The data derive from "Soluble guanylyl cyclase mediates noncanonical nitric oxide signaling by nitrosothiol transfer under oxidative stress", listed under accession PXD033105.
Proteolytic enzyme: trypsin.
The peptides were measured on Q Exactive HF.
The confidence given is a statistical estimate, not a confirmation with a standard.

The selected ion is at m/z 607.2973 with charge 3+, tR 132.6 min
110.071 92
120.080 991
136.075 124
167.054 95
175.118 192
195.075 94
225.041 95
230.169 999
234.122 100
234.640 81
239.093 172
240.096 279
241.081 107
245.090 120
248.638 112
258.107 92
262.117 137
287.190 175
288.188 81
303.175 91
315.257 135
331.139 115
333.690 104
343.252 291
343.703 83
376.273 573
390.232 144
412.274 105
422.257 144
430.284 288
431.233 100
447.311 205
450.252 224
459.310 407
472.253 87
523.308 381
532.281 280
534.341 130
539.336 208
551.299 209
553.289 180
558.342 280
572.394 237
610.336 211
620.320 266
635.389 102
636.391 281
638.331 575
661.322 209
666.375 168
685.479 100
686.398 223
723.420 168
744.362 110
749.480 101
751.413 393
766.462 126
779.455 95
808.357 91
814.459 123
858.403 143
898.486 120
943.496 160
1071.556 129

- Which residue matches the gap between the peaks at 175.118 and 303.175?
  The interval measures 128.057 and matches glutamine (Q), residue mass 128.059.

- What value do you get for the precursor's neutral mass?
  1818.870 Da, which is the difference m/z − 1.00728 multiplied by 3.

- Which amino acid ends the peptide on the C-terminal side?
  Arginine [R].

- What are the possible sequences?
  {"[TMT6plex]-GYTSIFNM[Oxidation]ETQQR": "very high, 99%"}

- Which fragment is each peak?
  - imm(F), 120.080
- imm(Y), 136.075
- y(1), 175.118
- tag ion, 230.169
- b(1), 287.190
- y(2), 303.175
- a(2), 422.257
- y(3), 431.233
- b(2), 450.252
- a(3), 523.308
- y(4), 532.281
- b(3), 551.299
- a(4), 610.336
- b(4)-H2O, 620.320
- b(4), 638.331
- y(5), 661.322
- a(5), 723.420
- y(6)-CH4SO, 744.362
- b(5), 751.413
- y(6), 808.357
- y(7)-CH4SO, 858.403
- b(6), 898.486